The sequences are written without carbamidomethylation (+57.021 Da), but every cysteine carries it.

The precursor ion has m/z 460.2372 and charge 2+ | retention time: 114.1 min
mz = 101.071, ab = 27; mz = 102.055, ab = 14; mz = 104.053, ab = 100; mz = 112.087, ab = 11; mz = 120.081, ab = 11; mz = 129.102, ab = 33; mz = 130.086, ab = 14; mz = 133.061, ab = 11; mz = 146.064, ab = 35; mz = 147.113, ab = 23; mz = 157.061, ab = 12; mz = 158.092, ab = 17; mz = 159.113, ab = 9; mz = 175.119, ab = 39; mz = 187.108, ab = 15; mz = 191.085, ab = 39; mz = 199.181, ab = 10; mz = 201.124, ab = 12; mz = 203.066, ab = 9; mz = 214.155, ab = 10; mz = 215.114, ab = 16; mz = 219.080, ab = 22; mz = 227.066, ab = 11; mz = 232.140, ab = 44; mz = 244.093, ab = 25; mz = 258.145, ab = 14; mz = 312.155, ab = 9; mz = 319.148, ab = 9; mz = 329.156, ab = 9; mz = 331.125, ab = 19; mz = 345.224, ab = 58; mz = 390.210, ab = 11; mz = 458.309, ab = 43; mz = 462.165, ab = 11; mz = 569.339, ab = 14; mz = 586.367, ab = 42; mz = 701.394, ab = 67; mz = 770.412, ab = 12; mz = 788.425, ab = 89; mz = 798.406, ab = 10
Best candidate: MSDQIIGR [secure]
Elemental formula: C37H66N12O13S
Calculated mass: 918.4593 Da
Error: +0.6 ppm
Share of listed intensity explained: 71%
Order taken from the database: none
Peak labels:
mz = 101.071, ab = 27, ion = immonium Q; mz = 102.055, ab = 14, ion = unassigned; mz = 104.053, ab = 100, ion = immonium M; mz = 112.087, ab = 11, ion = immonium R-NH3; mz = 120.081, ab = 11, ion = unassigned; mz = 129.102, ab = 33, ion = unassigned; mz = 130.086, ab = 14, ion = unassigned; mz = 133.061, ab = 11, ion = unassigned; mz = 146.064, ab = 35, ion = unassigned; mz = 147.113, ab = 23, ion = unassigned; mz = 157.061, ab = 12, ion = unassigned; mz = 158.092, ab = 17, ion = y1-NH3; mz = 159.113, ab = 9, ion = unassigned; mz = 175.119, ab = 39, ion = y1; mz = 187.108, ab = 15, ion = unassigned; mz = 191.085, ab = 39, ion = a2; mz = 199.181, ab = 10, ion = unassigned; mz = 201.124, ab = 12, ion = unassigned; mz = 203.066, ab = 9, ion = SD internal; mz = 214.155, ab = 10, ion = unassigned; mz = 215.114, ab = 16, ion = y2-NH3; mz = 219.080, ab = 22, ion = b2; mz = 227.066, ab = 11, ion = unassigned; mz = 232.140, ab = 44, ion = y2; mz = 244.093, ab = 25, ion = DQ internal; mz = 258.145, ab = 14, ion = unassigned; mz = 312.155, ab = 9, ion = unassigned; mz = 319.148, ab = 9, ion = unassigned; mz = 329.156, ab = 9, ion = unassigned; mz = 331.125, ab = 19, ion = SDQ internal; mz = 345.224, ab = 58, ion = y3; mz = 390.210, ab = 11, ion = unassigned; mz = 458.309, ab = 43, ion = y4; mz = 462.165, ab = 11, ion = b4; mz = 569.339, ab = 14, ion = y5-NH3; mz = 586.367, ab = 42, ion = y5; mz = 701.394, ab = 67, ion = y6; mz = 770.412, ab = 12, ion = y7-H2O; mz = 788.425, ab = 89, ion = y7; mz = 798.406, ab = 10, ion = unassigned

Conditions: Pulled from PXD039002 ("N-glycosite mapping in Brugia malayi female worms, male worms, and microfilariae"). Source organism: Brugia malayi. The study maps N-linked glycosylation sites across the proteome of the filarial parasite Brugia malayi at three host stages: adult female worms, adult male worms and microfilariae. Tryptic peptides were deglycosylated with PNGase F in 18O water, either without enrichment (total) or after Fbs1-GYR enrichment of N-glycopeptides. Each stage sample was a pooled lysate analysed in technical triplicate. Conditions of this sample: material: whole worms; time: adult male; treatment: PNGase F deglycosylation in 18O water; extract: total tryptic peptides (no enrichment). Digestion was done with trypsin. The instrument was Q Exactive.